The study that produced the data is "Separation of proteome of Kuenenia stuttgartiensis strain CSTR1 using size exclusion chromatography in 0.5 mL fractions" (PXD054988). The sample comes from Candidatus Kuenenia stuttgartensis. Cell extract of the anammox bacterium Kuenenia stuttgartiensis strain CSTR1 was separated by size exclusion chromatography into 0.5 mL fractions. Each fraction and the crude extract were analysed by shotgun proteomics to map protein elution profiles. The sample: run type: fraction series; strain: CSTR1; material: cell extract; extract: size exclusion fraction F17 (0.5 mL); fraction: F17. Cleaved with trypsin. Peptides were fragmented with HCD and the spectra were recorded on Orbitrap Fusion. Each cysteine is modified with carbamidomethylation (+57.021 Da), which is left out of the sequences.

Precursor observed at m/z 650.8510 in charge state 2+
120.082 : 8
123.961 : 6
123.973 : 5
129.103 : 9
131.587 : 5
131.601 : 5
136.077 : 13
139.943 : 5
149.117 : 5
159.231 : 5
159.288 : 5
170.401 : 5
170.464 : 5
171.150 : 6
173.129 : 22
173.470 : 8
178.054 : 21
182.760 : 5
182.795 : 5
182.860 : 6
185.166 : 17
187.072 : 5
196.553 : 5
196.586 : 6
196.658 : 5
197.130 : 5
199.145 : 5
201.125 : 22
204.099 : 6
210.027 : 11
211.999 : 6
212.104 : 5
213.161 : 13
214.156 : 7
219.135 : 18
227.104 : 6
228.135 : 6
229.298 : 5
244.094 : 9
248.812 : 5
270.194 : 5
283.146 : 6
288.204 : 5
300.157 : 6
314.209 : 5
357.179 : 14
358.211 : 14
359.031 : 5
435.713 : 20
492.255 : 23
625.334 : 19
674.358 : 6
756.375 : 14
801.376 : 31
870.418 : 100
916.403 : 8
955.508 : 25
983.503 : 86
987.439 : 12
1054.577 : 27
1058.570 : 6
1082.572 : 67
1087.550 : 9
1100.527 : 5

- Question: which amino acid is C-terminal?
  Threonine [T].

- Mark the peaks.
  219.14 [y2 +VT], 270.19 [b2 +RI], 625.33 [b5 +PEE], 756.38 [b6 +M], 870.42 [b7 +N], 435.71 [b7^2], 983.50 [b8 +I], 492.26 [b8^2], 1082.57 [b9 +V], 201.13 [y2-H2O], 955.51 [a8], 1054.58 [a9], 171.15 [int. VV-CO], 185.17 [int. IV-CO], 199.15 [int. VV], 213.16 [int. IV], 227.10 [int. PE], 228.14 [int. NI]

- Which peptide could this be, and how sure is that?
  RIPEEMNIVVT
Probability: 0.99

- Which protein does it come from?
  Asl1-like glycosyl hydrolase catalytic domain-containing protein (KsCSTR_38890, Q1PUP1, Kuenenia stuttgartiensis), residues 124 to 134; number of other genes with the same peptide: 1.